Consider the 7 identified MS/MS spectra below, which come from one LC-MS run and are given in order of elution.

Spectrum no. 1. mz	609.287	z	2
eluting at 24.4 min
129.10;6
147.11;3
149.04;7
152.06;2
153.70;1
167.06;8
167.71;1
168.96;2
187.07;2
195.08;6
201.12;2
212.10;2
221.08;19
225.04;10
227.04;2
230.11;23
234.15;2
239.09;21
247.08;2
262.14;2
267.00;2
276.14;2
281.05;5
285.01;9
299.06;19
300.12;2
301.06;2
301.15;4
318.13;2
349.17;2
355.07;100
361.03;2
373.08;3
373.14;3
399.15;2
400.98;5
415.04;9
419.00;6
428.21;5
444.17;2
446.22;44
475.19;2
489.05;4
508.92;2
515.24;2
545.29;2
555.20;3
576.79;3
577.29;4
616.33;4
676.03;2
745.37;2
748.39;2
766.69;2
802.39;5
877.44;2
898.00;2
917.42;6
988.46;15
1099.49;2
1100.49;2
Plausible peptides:
* TQADGEAVPSDK (99%)
Theoretical neutral mass: 1216.5572 Da; Organism: Entamoeba histolytica; Precursor neutral mass: 1216.559 Da; Stretches of unproven order: T1-Q2
Peak annotations: 446.22 y(4)+; 230.11 b(2)+; 988.46 y(10)+; 129.10 y(1)-H2O+; 917.42 y(9)+; 802.39 y(8)+; 428.21 y(4)-H2O+; 616.33 y(6)+; 301.15 b(3)+; 147.11 y(1)+; 373.14 int(ADGE); 349.17 y(3)+; 262.14 y(2)+; 545.29 y(5)+; 399.15 b(4)-NH3+; 745.37 y(7)+; 1100.49 y(11)-NH3+ M+1; 1099.49 y(11)-NH3+; 212.10 b(2)-H2O+; 300.12 int(PSD)

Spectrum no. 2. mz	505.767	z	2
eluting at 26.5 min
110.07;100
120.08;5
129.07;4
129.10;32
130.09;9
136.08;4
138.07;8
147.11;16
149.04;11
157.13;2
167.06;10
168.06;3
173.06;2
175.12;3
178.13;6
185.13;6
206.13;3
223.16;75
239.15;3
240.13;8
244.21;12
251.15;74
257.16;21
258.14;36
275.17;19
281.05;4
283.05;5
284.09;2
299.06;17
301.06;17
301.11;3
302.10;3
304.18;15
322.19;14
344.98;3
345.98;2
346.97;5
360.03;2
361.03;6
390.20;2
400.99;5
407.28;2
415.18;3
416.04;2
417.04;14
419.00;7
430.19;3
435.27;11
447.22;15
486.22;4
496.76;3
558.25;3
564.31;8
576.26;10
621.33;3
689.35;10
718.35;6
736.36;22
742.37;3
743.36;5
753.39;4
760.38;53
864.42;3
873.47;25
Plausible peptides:
* HLALEGDQK (99%)
Theoretical neutral mass: 1009.5193 Da; Organism: Entamoeba histolytica; Precursor neutral mass: 1009.519 Da; Stretches of unproven order: none
Peak annotations: 110.07 imm(H); 223.16 a(2)+; 251.15 b(2)+; 760.38 y(7)+; 258.14 y(2)-NH3+; 129.10 y(1)-H2O+; 873.47 y(8)+; 736.36 b(7)+; 257.16 y(2)-H2O+; 275.17 y(2)+; 147.11 y(1)+; 304.18 b(3)-H2O+; 447.22 y(4)+; 322.19 b(3)+; 435.27 b(4)+; 689.35 y(6)+; 576.26 y(5)+; 130.09 y(1)-NH3+; 564.31 b(5)+; 185.13 int(LA); 718.35 b(7)-H2O+; 743.36 y(7)-NH3+; 302.10 int(EGD); 415.18 int(LEGD); 621.33 b(6)+; 864.42 b(8)+; 496.76 p-H2O++; 558.25 y(5)-H2O+; 430.19 y(4)-NH3+; 301.11 int(GDQ); 742.37 y(7)-H2O+; 157.13 int(LA-CO); 390.20 y(3)+; 407.28 a(4)+; 173.06 int(GD); 284.09 int(EGD-H2O)

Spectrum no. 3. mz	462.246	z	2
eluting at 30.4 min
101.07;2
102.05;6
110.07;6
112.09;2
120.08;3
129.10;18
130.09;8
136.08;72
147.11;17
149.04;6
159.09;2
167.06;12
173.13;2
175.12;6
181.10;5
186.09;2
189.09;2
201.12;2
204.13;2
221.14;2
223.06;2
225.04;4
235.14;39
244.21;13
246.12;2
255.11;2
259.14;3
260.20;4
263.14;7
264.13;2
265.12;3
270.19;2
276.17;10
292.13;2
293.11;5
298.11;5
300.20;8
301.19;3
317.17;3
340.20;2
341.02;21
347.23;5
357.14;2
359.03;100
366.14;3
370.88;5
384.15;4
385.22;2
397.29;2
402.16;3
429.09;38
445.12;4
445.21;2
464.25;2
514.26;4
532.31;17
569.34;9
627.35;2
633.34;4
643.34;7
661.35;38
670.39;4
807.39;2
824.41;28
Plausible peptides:
* VYEANSLK (99%)
Theoretical neutral mass: 922.4760 Da; Organism: Entamoeba histolytica; Precursor neutral mass: 922.477 Da; Stretches of unproven order: A4-N5
Peak annotations: 136.08 imm(Y); 235.14 a(2)+; 661.35 y(6)+; 824.41 y(7)+; 129.10 y(1)-H2O+; 532.31 y(5)+; 147.11 y(1)+; 130.09 y(1)-NH3+; 643.34 y(6)-H2O+; 263.14 b(2)+; 102.05 imm(E); 347.23 y(3)+; 293.11 int(YE); 260.20 y(2)+; 402.16 int(EANS); 265.12 int(YE-CO); 173.13 int(SL-CO); 201.12 int(SL); 445.21 b(4)-H2O+; 807.39 y(7)-NH3+; 186.09 int(AN)

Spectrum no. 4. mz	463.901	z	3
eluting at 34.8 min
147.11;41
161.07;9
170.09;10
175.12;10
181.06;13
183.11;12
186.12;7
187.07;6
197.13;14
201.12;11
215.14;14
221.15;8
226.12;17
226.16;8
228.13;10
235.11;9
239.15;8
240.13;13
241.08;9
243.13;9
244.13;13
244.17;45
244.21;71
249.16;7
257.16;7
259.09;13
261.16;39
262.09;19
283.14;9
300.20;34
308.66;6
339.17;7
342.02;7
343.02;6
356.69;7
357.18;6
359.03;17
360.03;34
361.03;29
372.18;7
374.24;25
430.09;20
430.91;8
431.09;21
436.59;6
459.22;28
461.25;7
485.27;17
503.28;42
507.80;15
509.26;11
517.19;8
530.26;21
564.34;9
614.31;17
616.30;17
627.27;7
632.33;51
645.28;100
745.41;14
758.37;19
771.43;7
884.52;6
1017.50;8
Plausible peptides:
* KQSDADLEELNK (99%)
Theoretical neutral mass: 1388.6783 Da; Organism: Entamoeba histolytica; Precursor neutral mass: 1388.681 Da; Stretches of unproven order: K1-Q2, S3-D4
Peak annotations: 645.28 b(6)+; 632.33 y(5)+; 503.28 y(4)+; 147.11 y(1)+; 261.16 y(2)+; 459.22 b(4)+; 374.24 y(3)+; 530.26 b(5)+; 758.37 b(7)+; 614.31 y(5)-H2O+; 485.27 y(4)-H2O+; 215.14 int(LE-CO); 745.41 y(6)+; 259.09 int(EE); 240.13 b(2)-NH3+; 244.13 y(2)-NH3+; 228.13 int(LN); 243.13 int(LE); 241.08 int(EE-H2O); 239.15 b(2)-H2O+; 627.27 b(6)-H2O+; 372.18 int(LEE); 257.16 b(2)+; 187.07 int(DA)

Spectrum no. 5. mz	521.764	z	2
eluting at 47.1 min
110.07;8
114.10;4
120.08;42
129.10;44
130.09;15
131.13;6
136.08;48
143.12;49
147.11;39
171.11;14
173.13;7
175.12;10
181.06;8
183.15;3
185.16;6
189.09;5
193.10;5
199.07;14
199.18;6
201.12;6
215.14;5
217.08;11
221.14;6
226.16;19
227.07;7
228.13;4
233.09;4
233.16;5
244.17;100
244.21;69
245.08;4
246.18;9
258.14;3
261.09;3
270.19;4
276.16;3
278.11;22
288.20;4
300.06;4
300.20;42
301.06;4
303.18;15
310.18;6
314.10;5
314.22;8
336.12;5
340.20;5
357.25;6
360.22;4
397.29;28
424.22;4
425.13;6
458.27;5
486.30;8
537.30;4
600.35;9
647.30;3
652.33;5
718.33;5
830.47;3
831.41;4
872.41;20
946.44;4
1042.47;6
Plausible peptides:
* AVGYDLNYK (99%)
Theoretical neutral mass: 1041.5131 Da; Organism: Entamoeba histolytica; Precursor neutral mass: 1041.513 Da; Stretches of unproven order: A1-V2
Peak annotations: 143.12 a(2)+; 136.08 imm(Y); 129.10 y(1)-H2O+; 147.11 y(1)+; 872.41 y(7)+; 130.09 y(1)-NH3+; 171.11 b(2)+; 310.18 y(2)+; 652.33 y(5)+; 336.12 int(GYD); 228.13 b(3)+; 424.22 y(3)+; 537.30 y(4)+

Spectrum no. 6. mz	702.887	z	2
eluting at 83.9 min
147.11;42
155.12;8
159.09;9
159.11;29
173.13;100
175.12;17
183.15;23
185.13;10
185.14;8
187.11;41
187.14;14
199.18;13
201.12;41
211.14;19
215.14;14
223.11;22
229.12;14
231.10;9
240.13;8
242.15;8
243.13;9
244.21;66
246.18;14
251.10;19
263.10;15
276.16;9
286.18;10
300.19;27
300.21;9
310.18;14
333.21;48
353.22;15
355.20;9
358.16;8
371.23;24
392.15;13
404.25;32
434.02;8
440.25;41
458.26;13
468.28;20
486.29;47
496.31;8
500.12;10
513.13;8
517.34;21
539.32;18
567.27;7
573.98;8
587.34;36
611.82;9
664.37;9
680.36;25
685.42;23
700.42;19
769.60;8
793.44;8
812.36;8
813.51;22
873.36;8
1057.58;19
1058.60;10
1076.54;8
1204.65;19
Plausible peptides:
* SIFDELITPIEK (99%)
Theoretical neutral mass: 1403.7548 Da; Organism: Entamoeba histolytica; Precursor neutral mass: 1403.759 Da; Stretches of unproven order: S1-I2, D4-E5, P9-I10
Peak annotations: 173.13 a(2)+; 486.29 y(4)+; 147.11 y(1)+; 201.12 b(2)+; 587.34 y(5)+; 371.23 y(3)-H2O+; 813.51 y(7)+; 468.28 y(4)-H2O+; 1204.65 y(10)+; 700.42 y(6)+; 1057.58 y(9)+; 392.15 int(FDE); 276.16 y(2)+; 358.16 int(DEL)

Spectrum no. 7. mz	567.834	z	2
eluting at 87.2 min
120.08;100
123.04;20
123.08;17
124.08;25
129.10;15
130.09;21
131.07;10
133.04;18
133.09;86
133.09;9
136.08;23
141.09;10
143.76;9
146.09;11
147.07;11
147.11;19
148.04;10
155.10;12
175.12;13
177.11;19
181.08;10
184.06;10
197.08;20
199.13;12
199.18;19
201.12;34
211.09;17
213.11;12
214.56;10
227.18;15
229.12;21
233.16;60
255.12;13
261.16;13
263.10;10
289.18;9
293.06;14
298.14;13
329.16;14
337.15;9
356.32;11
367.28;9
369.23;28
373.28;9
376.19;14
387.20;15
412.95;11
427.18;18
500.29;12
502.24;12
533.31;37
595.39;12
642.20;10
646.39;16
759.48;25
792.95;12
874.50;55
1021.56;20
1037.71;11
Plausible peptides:
* LFDLIC(+57.02)LIK (99%)
Theoretical neutral mass: 1133.6519 Da; Organism: Entamoeba histolytica; Precursor neutral mass: 1133.653 Da; Stretches of unproven order: none
Peak annotations: 120.08 imm(F); 233.16 a(2)+; 874.50 y(7)+; 533.31 y(4)+; 759.48 y(6)+; 130.09 y(1)-NH3+; 1021.56 y(8)+; 147.11 y(1)+; 133.04 imm(C(cam)); 646.39 y(5)+; 387.20 int(LIC(+57.02)); 129.10 y(1)-H2O+; 376.19 b(3)+; 261.16 b(2)+; 502.24 int(DLIC(+57.02)); 500.29 int(LIC(+57.02)L); 373.28 y(3)+

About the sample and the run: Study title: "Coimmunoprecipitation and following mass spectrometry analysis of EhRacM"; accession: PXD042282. The biological source of the sample is Entamoeba histolytica HM-1:IMSS. The sample: strain: HM-1:IMSS; material: trophozoites; genotype: HA-EhRacM overexpression; treatment: DSP crosslinking; medium: BIS medium; extract: anti-HA co-immunoprecipitation eluate. Protease used: trypsin. Which instrument? Orbitrap Fusion Lumos.